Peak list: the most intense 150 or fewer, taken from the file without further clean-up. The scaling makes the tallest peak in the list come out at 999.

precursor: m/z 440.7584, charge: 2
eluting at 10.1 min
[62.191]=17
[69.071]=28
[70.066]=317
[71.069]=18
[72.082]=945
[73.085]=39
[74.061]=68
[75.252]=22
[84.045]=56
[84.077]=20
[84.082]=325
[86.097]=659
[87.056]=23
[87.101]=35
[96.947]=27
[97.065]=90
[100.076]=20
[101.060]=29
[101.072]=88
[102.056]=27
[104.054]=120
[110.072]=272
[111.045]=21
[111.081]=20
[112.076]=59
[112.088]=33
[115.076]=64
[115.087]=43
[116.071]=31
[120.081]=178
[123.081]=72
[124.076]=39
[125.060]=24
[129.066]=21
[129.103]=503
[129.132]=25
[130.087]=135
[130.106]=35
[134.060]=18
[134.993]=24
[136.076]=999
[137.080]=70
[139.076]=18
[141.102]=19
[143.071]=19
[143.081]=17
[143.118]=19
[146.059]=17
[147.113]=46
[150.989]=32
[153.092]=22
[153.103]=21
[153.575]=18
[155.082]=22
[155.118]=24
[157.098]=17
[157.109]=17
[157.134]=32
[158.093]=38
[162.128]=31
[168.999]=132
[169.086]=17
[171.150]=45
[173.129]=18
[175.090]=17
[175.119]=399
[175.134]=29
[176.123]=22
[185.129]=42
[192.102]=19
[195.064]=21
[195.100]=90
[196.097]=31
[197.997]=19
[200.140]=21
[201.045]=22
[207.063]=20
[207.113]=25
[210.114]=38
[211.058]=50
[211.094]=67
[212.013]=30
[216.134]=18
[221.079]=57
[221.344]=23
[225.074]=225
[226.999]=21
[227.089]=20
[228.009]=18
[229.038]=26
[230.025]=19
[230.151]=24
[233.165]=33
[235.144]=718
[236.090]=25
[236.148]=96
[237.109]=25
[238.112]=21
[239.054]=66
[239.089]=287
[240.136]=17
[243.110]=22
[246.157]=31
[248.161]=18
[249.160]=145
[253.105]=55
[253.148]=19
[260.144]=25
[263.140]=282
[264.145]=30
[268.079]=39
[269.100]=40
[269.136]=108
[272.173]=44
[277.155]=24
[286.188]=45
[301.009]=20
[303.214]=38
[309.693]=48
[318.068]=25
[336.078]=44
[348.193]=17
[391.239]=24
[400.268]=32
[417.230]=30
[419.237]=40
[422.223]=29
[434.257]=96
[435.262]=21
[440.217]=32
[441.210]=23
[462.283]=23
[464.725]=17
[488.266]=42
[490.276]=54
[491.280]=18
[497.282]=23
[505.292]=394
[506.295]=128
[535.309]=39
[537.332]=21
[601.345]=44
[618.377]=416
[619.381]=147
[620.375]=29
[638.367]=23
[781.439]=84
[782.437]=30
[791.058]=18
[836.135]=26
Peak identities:
| m/z | ion |
|---|---|
| 175.119 | y1 +R |
| 303.214 | y2 +K |
| 434.257 | y3 +M |
| 505.292 | y4 +A |
| 253.148 | y4^2+ |
| 618.377 | y5 +I |
| 309.693 | y5^2+ |
| 781.439 | y6 +Y |
| 263.140 | b2 +VY |
| 157.109 | y1-H2O |
| 158.093 | y1-NH3 |
| 286.188 | y2-NH3 |
| 417.230 | y3-NH3 |
| 488.266 | y4-NH3 |
| 601.345 | y5-NH3 |
| 235.144 | a2 |
| 157.134 | int IA-CO |
| 185.129 | int IA |
| 249.160 | int YI-CO |
| 260.144 | int MK |
| 277.155 | int YI |
| 348.193 | int YIA |
| 72.082 | imm(V) |
| 84.082 | imm(K-NH3) |
| 86.097 | imm(L/I) |
| 104.054 | imm(M) |
| 112.088 | imm(R-NH3) |
| 136.076 | imm(Y) |
| 73.085 | imm(V) isotope |
| 87.101 | imm(L/I) isotope |
| 137.080 | imm(Y) isotope |
| 176.123 | y1 isotope |
| 236.148 | a2 isotope |
| 264.145 | b2 isotope |
| 435.262 | y3 isotope |
| 506.295 | y4 isotope |
| 619.381 | y5 isotope |
| 782.437 | y6 isotope |
Match: VYIAMKR
Certainty: very strong, 99%
Runners-up: n/a
Mods: none
Monoisotopic mass: 879.5000 Da
Cleavages seen: 6 of 6
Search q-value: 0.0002
From protein: DNA-directed RNA polymerase subunit beta (rpoB, A0A0K2GAJ6)
Location: 1080-1086
Species: Nitrospira moscoviensis

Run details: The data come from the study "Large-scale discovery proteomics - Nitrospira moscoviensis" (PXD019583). The sample under study is from Nitrospira moscoviensis. Protease used: trypsin. Source instrument: Q Exactive.